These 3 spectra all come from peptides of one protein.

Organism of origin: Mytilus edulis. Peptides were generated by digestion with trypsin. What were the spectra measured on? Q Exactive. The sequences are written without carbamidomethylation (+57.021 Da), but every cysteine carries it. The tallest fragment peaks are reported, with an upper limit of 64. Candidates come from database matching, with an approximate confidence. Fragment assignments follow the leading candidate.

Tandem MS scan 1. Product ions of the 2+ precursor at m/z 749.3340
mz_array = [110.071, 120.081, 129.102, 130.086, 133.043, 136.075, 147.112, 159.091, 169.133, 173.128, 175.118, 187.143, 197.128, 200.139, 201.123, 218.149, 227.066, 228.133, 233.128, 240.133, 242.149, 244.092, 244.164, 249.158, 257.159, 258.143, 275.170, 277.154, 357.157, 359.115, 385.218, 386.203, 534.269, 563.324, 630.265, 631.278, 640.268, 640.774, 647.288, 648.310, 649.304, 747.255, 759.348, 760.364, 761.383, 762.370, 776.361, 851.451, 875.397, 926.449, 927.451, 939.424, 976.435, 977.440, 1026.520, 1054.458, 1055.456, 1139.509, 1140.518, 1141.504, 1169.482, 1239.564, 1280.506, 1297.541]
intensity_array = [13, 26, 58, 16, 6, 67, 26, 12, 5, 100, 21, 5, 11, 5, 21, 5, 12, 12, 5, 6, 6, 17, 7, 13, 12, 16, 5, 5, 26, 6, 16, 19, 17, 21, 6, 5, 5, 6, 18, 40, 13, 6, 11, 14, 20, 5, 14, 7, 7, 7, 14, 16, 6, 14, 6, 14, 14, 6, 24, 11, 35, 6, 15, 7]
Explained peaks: y(1) +K at 147.112, y(2) +Q at 275.170, y(4) +MQ at 534.269, y(5) +N at 648.310, y(6) +Q at 776.361, y(7) +Y at 939.424, y(8) +D at 1054.458, y(9) +D at 1169.482, y(10) +Q at 1297.541, b(2) +SL at 201.123, y(1)-H2O at 129.102, y(1)-NH3 at 130.086, y(2)-H2O at 257.159, y(2)-NH3 at 258.143, y(3)-H2O at 385.218, y(3)-NH3 at 386.203, y(5)-NH3 at 631.278, y(6)-NH3 at 759.348, y(10)-NH3 at 1280.506, y(10)-H2O^2 at 640.268, a(2) at 173.128, int LQ at 242.149, int QD at 244.092, int QDD at 359.115, Y immonium at 136.075, y(10)-H2O^2 M+1 at 640.774, y(8) M+1 at 1055.456
Leading candidate: SLQDDYQNMQQK - 0.99

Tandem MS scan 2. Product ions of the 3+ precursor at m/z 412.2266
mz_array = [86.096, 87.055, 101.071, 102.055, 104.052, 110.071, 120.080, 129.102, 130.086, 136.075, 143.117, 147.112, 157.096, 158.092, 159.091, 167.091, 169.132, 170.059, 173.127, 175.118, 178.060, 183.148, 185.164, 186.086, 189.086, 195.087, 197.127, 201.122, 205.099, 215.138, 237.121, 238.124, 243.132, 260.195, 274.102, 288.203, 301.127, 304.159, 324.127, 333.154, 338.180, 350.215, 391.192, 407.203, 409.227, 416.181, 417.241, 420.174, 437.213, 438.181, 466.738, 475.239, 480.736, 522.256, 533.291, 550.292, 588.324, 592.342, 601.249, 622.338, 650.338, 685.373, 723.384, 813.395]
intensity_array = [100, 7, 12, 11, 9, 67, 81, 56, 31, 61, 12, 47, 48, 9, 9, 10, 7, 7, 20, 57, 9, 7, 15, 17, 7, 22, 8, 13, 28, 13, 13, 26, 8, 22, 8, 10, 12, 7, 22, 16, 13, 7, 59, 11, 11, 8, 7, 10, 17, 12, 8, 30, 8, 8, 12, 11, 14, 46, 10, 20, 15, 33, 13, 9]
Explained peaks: y(1) +R at 175.118, y(2) +Y at 338.180, y(3) +H at 475.239, y(3)^2 at 238.124, y(4) +L at 588.324, y(5) +P at 685.373, b(2) +GH at 195.087, b(3) +E at 324.127, b(4) +L at 437.213, b(5) +I at 550.292, y(1)-NH3 at 158.092, a(2) at 167.091, L/I immonium at 86.096, E immonium at 102.055, H immonium at 110.071, Y immonium at 136.075
Leading candidate: GHELIPLHYR - 0.99

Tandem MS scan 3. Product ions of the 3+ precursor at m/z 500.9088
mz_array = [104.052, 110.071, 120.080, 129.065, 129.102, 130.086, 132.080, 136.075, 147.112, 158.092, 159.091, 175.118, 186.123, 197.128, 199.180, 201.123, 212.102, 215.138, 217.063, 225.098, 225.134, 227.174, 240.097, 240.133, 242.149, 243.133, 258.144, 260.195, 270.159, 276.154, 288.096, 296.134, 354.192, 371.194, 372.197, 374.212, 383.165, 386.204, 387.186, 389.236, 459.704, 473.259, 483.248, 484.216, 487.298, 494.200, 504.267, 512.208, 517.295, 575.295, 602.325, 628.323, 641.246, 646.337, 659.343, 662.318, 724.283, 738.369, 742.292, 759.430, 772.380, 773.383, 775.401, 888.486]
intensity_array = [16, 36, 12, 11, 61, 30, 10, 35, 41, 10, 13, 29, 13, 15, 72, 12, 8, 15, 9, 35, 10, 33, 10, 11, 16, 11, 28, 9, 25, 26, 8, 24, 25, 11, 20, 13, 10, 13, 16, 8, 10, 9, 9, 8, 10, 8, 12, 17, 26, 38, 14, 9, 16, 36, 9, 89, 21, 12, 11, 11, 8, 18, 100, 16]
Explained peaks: y(1) +K at 147.112, y(2) +E at 276.154, y(4) +LQ at 517.295, y(5) +E at 646.337, b(2) +SH at 225.098, b(3) +A at 296.134, b(4) +S at 383.165, b(5) +E at 512.208, b(6) +E at 641.246, b(7) +T at 742.292, y(1)-H2O at 129.102, y(1)-NH3 at 130.086, y(2)-H2O at 258.144, y(3)-H2O at 386.204, y(3)-NH3 at 387.186, y(5)-H2O at 628.323, b(5)-H2O at 494.200, b(7)-H2O at 724.283, a(5) at 484.216, H immonium at 110.071
Leading candidate: SHASEETLELQEK - 0.99

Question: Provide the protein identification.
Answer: non-specific serine/threonine protein kinase (MEDL_58966, A0A8S3UKW2).

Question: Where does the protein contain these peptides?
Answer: SHASEETLELQEK (577-589), SLQDDYQNMQQK (937-948), GHELIPLHYR (1177-1186).

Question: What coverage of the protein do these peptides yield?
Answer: Residues covered: 35; residues in the protein: 1312; coverage: 3%.